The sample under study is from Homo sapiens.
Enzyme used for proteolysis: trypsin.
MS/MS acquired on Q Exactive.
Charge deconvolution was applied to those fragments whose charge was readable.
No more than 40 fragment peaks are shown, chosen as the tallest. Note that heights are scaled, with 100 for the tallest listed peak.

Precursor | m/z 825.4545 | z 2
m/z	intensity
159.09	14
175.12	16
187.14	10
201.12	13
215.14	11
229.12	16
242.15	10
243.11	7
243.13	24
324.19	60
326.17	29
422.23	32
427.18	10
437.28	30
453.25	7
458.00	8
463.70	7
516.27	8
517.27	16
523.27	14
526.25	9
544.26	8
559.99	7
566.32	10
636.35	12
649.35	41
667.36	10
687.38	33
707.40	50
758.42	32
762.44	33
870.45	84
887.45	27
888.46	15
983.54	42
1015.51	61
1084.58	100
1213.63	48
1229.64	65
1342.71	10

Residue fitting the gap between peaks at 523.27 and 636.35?
Peak-to-peak difference 113.08; matches leucine or isoleucine (L/I), residue mass 113.08.

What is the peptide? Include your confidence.
[Gln->pyro-Glu]-QLVLETLYALTSSTK
Certainty: 99%
Other possibilities: -

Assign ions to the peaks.
- y4, 422.23
- y5, 523.27
- y6, 636.35
- y7, 707.40
- y8, 870.45
- y9, 983.54
- y10, 1084.58
- y11, 1213.63
- b3, 324.19
- b4, 437.28
- b5, 566.32
- b6, 667.36
- b6-H2O, 649.35
- b7-H2O, 762.44
- internal TL-CO, 187.14
- internal TL, 215.14
- internal LE, 243.13